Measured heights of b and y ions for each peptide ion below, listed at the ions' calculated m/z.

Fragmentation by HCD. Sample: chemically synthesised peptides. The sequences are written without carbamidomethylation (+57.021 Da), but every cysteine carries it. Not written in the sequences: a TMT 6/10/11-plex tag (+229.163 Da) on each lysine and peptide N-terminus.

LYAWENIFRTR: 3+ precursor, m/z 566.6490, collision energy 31
175.119 32 y1+
216.638 3 y3++
276.167 9 y2+
290.172 6 y4++
343.254 19 b1+
346.714 8 y5++
403.735 100 y6++
432.268 3 y3+
468.257 5 y7++
506.318 24 b2+
577.355 82 b3+
579.336 21 y4+
596.815 9 y9++
678.346 40 y10++
692.420 6 y5+
711.890 19 b9++
762.414 31 b10++
763.434 65 b4+
806.463 10 y6+
892.477 63 b5+
935.506 4 y7+
1006.520 37 b6+
1119.604 5 b7+
1121.585 3 y8+

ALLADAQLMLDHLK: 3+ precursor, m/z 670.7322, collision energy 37
301.207 13 b1+
313.713 41 y3++
371.226 17 y4++
376.276 85 y1+
414.291 20 b2+
427.768 12 y5++
489.360 79 y2+
493.289 14 y6++
527.375 35 b3+
549.831 8 y7++
598.413 28 b4+
613.860 1 y8++
626.419 64 y3+
649.379 6 y9++
706.892 1 y10++
713.440 100 b5+
741.446 49 y4+
761.418 7 b12++
784.477 44 b6+
798.953 2 y12++
817.961 2 b13++
854.530 34 y5+
912.535 75 b7+
985.570 23 y6+
1025.619 23 b8+
1098.654 8 y7+
1156.660 9 b9+
1226.713 1 y8+
1269.744 3 b10+
1384.771 10 b11+
1412.777 1 y10+
1483.814 1 y11+

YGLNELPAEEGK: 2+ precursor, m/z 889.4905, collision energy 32
376.276 9 y1+
393.234 19 b1+
430.240 1 y6++
433.297 28 y2+
450.255 14 b2+
562.340 17 y3+
563.339 18 b3+
677.382 16 b4+
691.382 9 y4+
762.419 6 y5+
806.425 58 b5+
859.472 100 y6+
919.509 55 b6+
972.556 20 y7+
1016.561 2 b7+
1087.599 4 b8+
1101.599 8 y8+
1215.642 13 y9+
1216.641 11 b9+
1328.726 3 y10+
1345.684 7 b10+
1385.747 11 y11+
1402.705 2 b11+

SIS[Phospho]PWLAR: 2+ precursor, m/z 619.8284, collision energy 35
175.119 68 y1+
246.156 16 y2+
317.202 32 b1+
359.240 13 y3+
430.286 20 b2+
545.319 12 y4+
642.372 100 y5+
880.417 3 b5+

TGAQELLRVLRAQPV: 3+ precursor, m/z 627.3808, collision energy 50
215.139 15 y2+
331.218 25 b1+
343.198 20 y3+
388.239 59 b2+
414.235 8 y4+
459.276 100 b3+
549.827 32 b8++
570.336 10 y5+
582.882 4 y10++
587.335 74 b4+
599.361 9 b9++
647.404 6 y11++
655.903 14 b10++
683.420 16 y6+
711.433 30 y12++
716.378 75 b5+
782.488 17 y7+
829.462 18 b6+
942.546 5 b7+
1293.800 4 y11+

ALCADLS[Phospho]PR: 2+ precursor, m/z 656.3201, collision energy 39
175.119 46 y1+
272.172 100 y2+
301.207 41 b1+
414.291 26 b2+
574.322 24 b3+
645.359 11 b4+
760.386 80 b5+
873.470 5 b6+

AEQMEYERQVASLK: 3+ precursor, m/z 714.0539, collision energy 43
301.207 47 b1+
376.276 100 y1+
430.250 36 b2+
489.360 21 y2+
515.832 10 y7++
558.308 49 b3+
576.392 26 y3+
633.803 8 b8++
647.429 30 y4+
661.885 5 y9++
689.349 23 b4+
818.392 45 b5+
874.556 5 y6+
920.477 5 y13++
981.455 9 b6+
1110.497 6 b7+

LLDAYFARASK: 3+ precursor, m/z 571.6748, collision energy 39
343.254 22 b1+
345.727 3 y4++
376.276 76 y1+
381.245 4 y5++
454.779 4 y6++
456.338 9 b2+
463.308 23 y2+
534.345 34 y3+
536.311 3 y7++
571.365 82 b3+
571.830 100 y8++
590.340 10 b8++
625.858 1 b9++
629.343 10 y9++
642.402 30 b4+
669.374 2 b10++
685.885 19 y10++
805.466 24 b5+
908.552 1 y6+
952.534 5 b6+
1023.571 5 b7+

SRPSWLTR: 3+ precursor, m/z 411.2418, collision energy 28
175.119 75 y1+
237.155 93 b2++
276.167 29 y2+
285.682 7 b3++
288.169 5 y4++
329.198 8 b4++
380.211 28 y6++
389.251 95 y3+
422.237 24 b5++
473.303 6 b2+
478.779 64 b6++
529.303 100 b7++
575.330 47 y4+
662.362 20 y5+
759.415 38 y6+

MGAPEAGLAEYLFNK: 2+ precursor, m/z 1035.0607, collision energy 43
361.211 43 b1+
376.276 35 y1+
418.232 100 b2+
489.269 83 b3+
490.319 27 y2+
586.322 4 b4+
637.387 31 y3+
715.365 31 b5+
750.471 15 y4+
786.402 13 b6+
843.423 34 b7+
913.534 10 y5+
956.507 18 b8+
1027.544 10 b9+
1042.577 5 y6+
1113.614 4 y7+
1156.587 14 b10+
1283.720 3 y9+
1319.650 4 b11+
1432.734 3 b12+

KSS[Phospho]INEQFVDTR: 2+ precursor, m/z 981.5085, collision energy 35
175.119 13 y1+
276.167 100 y2+
391.194 3 y3+
490.262 2 y4+
587.428 16 b1+
637.330 4 y5+
674.460 4 b2+
765.389 5 y6+
894.432 3 y7+
1008.474 3 y8+
1121.559 3 y9+